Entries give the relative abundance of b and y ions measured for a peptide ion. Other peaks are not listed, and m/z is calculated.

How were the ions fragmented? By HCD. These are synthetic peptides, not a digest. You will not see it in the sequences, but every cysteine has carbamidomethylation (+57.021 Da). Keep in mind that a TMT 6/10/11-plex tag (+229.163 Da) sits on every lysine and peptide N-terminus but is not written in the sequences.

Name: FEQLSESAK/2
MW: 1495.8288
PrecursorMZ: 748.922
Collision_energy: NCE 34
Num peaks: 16
376.28 849 y1
377.24 789 b1
447.31 400 y2
506.28 999 b2
534.34 749 y3
634.34 849 b3
663.39 270 y4
747.42 509 b4
750.42 769 y5
834.46 190 b5
863.50 320 y6
963.50 260 b6
991.56 240 y7
1050.53 140 b7
1120.60 230 y8
1121.57 160 b8

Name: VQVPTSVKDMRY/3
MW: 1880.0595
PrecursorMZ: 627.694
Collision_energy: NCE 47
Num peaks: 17
182.08 20 y1
329.24 509 b1
338.18 50 y2
457.30 999 b2
469.22 619 y3
556.37 340 b3
564.31 20 y7²⁺
584.25 30 y4
649.42 10 b8²⁺
663.36 30 y9²⁺
706.93 40 b9²⁺
754.47 20 b5
841.50 30 b6
940.57 10 b7
1127.61 20 y7
1228.66 10 y8
1325.71 70 y9

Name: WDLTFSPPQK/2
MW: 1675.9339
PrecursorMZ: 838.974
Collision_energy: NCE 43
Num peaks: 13
376.28 370 y1
416.25 180 b1
504.33 80 y2
531.28 999 b2
601.39 350 y3
644.36 250 b3
698.44 619 y4
745.41 290 b4
785.47 110 y5
892.48 120 b5
932.54 40 y6
979.51 100 b6
1033.59 20 y7

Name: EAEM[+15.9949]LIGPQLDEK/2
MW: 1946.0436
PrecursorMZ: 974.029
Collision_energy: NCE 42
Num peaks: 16
359.21 829 b1
376.28 519 y1
430.25 480 b2
505.32 759 y2
559.29 999 b3
620.35 190 y3
706.33 180 b4
733.43 130 y4
759.41 20 y11²⁺
819.41 70 b5
861.49 40 y5
932.50 10 b6
958.54 110 y6
1015.56 200 y7
1128.65 30 y8
1241.73 10 y9

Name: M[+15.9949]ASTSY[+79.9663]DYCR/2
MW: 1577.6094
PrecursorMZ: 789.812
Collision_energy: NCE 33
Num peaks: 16
175.12 330 y1
335.15 140 y2
377.21 180 b1
448.24 110 b2
498.21 999 y3
535.27 70 b3
636.32 40 b4
723.35 30 b5
856.27 40 y5
943.30 90 y6
1044.35 110 y7
1081.41 240 b7
1131.38 150 y8
1202.42 180 y9
1244.47 80 b8
1404.51 30 b9

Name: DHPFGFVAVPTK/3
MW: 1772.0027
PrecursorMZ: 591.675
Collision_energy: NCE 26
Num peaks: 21
287.69 230 y3²⁺
337.23 30 y4²⁺
363.69 30 b4²⁺
376.28 40 y1
392.20 70 b5²⁺
465.74 270 b6²⁺
477.32 40 y2
482.26 60 b2
515.27 420 b7²⁺
550.79 999 b8²⁺
574.38 969 y3
600.32 210 b9²⁺
673.44 90 y4
726.38 10 b4
744.48 120 y5
783.40 10 b5
843.55 20 y6
930.47 20 b6
1029.54 20 b7
1100.57 50 b8
1199.64 60 b9

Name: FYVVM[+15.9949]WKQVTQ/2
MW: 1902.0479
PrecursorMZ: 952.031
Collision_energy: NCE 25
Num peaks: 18
147.08 130 y1
248.12 120 y2
377.24 400 b1
475.25 110 y4
540.30 410 b2
639.37 470 b3
714.91 180 b7²⁺
738.44 390 b4
778.94 210 b8²⁺
828.47 999 b9²⁺
832.51 230 y5
879.00 939 b10²⁺
885.47 190 b5
1018.59 160 y6
1071.55 100 b6
1165.62 200 y7
1264.69 160 y8
1526.82 80 y10

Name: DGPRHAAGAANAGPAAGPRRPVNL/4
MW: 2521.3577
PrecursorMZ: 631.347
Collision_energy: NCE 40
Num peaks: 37
246.14 54 y2
328.19 270 b4²⁺
345.20 594 b1
354.86 54 b9³⁺
378.54 81 b10³⁺
396.72 81 b5²⁺
402.22 135 b2
416.55 189 b11³⁺
426.26 27 y7²⁺
432.24 54 b6²⁺
440.23 135 b12³⁺
442.27 54 y4
454.77 27 y8²⁺
459.24 162 b13³⁺
467.76 81 b7²⁺
496.27 108 b8²⁺
531.79 243 b9²⁺
567.30 324 b10²⁺
598.37 54 y5
602.85 135 y12²⁺
623.34 54 y20³⁺
624.33 918 b11²⁺
642.34 27 b19³⁺
655.37 54 b4
659.84 243 b12²⁺
688.36 999 b13²⁺
695.39 81 y14²⁺
726.72 567 b21³⁺
730.91 135 y15²⁺
736.88 54 b14²⁺
766.43 81 y16²⁺
772.40 54 b15²⁺
792.43 108 b5
794.94 243 y17²⁺
830.46 243 y18²⁺
865.97 243 y19²⁺
934.51 216 b7

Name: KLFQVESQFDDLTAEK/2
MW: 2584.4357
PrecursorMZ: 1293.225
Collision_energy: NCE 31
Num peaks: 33
376.28 929 y1
505.32 440 y2
576.36 490 y3
587.43 669 b1
677.40 380 y4
700.51 430 b2
709.92 30 b8²⁺
783.46 40 b9²⁺
790.49 999 y5
840.97 90 b10²⁺
847.58 370 b3
898.49 250 b11²⁺
905.51 909 y6
955.03 90 b12²⁺
975.64 480 b4
1005.55 100 b13²⁺
1020.54 240 y7
1041.07 60 b14²⁺
1074.71 480 b5
1105.59 170 b15²⁺
1167.61 310 y8
1203.75 549 b6
1290.78 140 b7
1382.70 440 y10
1418.84 180 b8
1511.74 270 y11
1610.81 150 y12
1680.94 380 b10
1738.87 80 y13
1795.96 280 b11
1885.94 90 y14
1909.05 50 b12
1999.02 80 y15

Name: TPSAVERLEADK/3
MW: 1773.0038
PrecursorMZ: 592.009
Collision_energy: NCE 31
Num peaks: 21
331.22 579 b1
376.28 549 y1
402.74 20 y5²⁺
480.79 260 y6²⁺
485.78 210 b7²⁺
491.30 150 y2
515.30 30 b3
542.32 40 b8²⁺
545.31 20 y7²⁺
562.34 330 y3
594.84 10 y8²⁺
606.84 200 b9²⁺
630.36 20 y9²⁺
642.36 40 b10²⁺
673.88 40 y10²⁺
685.41 210 b5
691.38 220 y4
699.87 519 b11²⁺
722.40 999 y11²⁺
804.47 180 y5
814.45 150 b6

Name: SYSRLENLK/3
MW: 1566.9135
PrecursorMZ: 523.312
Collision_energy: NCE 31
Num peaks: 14
302.21 81 y3²⁺
317.20 97 b1
362.20 370 b4²⁺
376.28 999 y1
483.27 838 b6²⁺
489.36 564 y2
540.29 322 b7²⁺
544.83 97 y7²⁺
567.30 129 b3
596.83 145 b8²⁺
603.40 886 y3
626.37 242 y8²⁺
732.45 322 y4
845.53 290 y5

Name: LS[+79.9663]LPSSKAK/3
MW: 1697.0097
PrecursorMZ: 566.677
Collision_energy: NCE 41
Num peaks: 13
343.25 539 b1
376.28 270 y1
402.79 70 y3²⁺
446.31 130 y4²⁺
447.31 230 y2
489.82 70 y5²⁺
510.25 30 b2
538.35 999 y6²⁺
594.89 210 y7²⁺
804.57 10 y3
891.60 30 y4
978.63 40 y5
1075.69 120 y6